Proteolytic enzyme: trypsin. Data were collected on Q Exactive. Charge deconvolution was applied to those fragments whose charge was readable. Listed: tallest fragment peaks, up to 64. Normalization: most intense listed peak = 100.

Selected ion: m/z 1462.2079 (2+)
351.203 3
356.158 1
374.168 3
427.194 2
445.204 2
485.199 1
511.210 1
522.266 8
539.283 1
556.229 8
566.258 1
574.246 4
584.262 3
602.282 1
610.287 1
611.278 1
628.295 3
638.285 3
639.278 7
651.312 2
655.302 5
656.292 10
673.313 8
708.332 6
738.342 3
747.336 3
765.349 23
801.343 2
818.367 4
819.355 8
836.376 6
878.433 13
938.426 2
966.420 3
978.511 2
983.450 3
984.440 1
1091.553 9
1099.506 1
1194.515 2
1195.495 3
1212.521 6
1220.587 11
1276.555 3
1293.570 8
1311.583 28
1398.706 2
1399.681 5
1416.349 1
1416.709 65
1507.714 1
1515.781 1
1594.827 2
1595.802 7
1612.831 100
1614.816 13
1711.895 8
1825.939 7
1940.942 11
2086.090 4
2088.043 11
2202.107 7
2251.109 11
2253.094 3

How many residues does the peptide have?
Residue count: 28.

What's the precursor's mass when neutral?
2922.401 Da, i.e. (m/z − 1.00728) × 2.

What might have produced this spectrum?
- ASNTAEVYFDNVPVPVENVLGGEGNGFK [99%]

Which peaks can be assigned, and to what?
| m/z | ion |
|---|---|
| 351.203 | y3 |
| 356.158 | b4-H2O |
| 374.168 | b4 |
| 427.194 | b5-H2O |
| 445.204 | b5 |
| 522.266 | y5 |
| 539.283 | int(PVENV) |
| 556.229 | b6-H2O |
| 574.246 | b6 |
| 651.312 | y6 |
| 655.302 | b7-H2O |
| 656.292 | b7-NH3 |
| 673.313 | b7 |
| 708.332 | y7 |
| 747.336 | y8-H2O |
| 765.349 | y8 |
| 818.367 | b8-H2O |
| 819.355 | b8-NH3 |
| 836.376 | b8 |
| 878.433 | y9 |
| 966.420 | b9-NH3 |
| 983.450 | b9 |
| 1091.553 | y11 |
| 1194.515 | b11-H2O |
| 1195.495 | b11-NH3 |
| 1212.521 | b11 |
| 1220.587 | y12 |
| 1293.570 | b12-H2O |
| 1311.583 | b12 |
| 1398.706 | y14-H2O |
| 1399.681 | y14-NH3 |
| 1416.709 | y14 |
| 1507.714 | b14 |
| 1515.781 | y15 |
| 1594.827 | y16-H2O |
| 1595.802 | y16-NH3 |
| 1612.831 | y16 |
| 1711.895 | y17 |
| 1825.939 | y18 |
| 1940.942 | y19 |
| 2088.043 | y20 |
| 2251.109 | y21 |